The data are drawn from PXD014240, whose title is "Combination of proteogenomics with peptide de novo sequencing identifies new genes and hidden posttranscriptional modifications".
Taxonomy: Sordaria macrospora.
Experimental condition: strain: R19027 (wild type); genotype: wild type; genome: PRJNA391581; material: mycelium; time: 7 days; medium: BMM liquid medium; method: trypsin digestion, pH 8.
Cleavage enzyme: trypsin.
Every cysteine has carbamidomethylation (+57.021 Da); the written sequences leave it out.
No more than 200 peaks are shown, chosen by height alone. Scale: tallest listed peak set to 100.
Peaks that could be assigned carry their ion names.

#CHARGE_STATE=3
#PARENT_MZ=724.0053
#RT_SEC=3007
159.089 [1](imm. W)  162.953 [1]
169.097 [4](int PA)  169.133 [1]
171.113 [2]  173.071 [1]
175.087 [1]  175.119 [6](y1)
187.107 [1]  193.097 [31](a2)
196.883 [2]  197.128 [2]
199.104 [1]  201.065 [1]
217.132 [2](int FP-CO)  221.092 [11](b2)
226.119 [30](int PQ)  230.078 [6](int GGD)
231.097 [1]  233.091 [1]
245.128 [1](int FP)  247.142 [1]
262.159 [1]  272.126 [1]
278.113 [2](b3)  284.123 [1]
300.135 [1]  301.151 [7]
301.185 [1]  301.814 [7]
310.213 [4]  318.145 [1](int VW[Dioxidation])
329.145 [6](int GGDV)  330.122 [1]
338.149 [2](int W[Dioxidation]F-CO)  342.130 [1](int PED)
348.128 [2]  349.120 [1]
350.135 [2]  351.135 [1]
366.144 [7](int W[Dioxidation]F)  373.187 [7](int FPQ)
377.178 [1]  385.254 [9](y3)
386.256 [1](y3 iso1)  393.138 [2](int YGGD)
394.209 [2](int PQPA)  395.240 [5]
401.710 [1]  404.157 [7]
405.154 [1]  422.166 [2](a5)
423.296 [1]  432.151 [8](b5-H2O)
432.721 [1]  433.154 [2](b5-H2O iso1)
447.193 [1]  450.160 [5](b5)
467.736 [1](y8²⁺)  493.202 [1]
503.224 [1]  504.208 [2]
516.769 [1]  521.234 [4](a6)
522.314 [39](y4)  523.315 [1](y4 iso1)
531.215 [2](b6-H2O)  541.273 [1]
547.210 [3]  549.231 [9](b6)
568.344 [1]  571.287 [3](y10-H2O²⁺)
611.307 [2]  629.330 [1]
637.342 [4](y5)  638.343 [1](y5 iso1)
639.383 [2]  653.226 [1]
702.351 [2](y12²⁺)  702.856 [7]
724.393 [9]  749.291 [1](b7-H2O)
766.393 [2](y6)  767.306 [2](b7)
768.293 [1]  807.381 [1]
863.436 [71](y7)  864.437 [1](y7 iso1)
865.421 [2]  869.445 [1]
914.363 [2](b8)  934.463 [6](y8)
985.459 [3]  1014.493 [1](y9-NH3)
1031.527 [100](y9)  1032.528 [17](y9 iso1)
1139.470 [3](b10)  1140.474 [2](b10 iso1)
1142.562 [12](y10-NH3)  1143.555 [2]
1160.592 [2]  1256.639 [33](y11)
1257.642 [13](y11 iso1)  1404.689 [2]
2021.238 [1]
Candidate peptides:
1. GYGGDVW[Dioxidation]FPQPAPEDHPLR - 90%
Modified residues: dioxidation on W7 | Monoisotopic mass: 2168.9916 Da | Precursor error: +1.2 ppm | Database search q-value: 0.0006 | From protein: Formate dehydrogenase (SMACR_02657, A0A8S9A2M9) | Residues the ladder does not order: G1-Y2, G4-D5, P9-Q10, P17-L18